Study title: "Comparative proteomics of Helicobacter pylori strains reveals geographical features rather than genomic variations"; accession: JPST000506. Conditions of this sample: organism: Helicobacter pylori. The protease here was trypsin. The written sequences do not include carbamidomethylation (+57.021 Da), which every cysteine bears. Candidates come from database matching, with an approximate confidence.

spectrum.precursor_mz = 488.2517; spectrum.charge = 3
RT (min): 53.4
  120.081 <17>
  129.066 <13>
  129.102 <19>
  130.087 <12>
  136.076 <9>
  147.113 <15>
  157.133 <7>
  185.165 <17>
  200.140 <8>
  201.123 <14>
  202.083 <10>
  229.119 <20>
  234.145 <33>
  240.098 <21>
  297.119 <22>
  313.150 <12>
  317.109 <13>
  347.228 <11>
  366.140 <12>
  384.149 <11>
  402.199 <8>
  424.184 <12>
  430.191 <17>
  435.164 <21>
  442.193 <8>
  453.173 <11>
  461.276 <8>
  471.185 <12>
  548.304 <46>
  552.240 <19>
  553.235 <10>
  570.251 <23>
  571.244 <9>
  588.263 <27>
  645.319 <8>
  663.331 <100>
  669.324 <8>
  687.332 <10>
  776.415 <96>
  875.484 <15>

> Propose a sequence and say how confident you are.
{"EQGSSVVLDSNISK": 0.99}

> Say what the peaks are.
y1-H2O 129.10, y1-NH3 130.09, y1 147.11, int(IS) 201.12, int(SN) 202.08, int(LD) 229.12, y2 234.15, b2-H2O 240.10, b3-H2O 297.12, int(DSN) 317.11, y3 347.23, b4-H2O 384.15, int(SNIS) 402.20, int(LDSN) 430.19, y4 461.28, b5-H2O 471.19, y5 548.30, b6-H2O 570.25, b6 588.26, y6-H2O 645.32, y6 663.33, b7-H2O 669.32, b7 687.33, y7 776.42, y8 875.48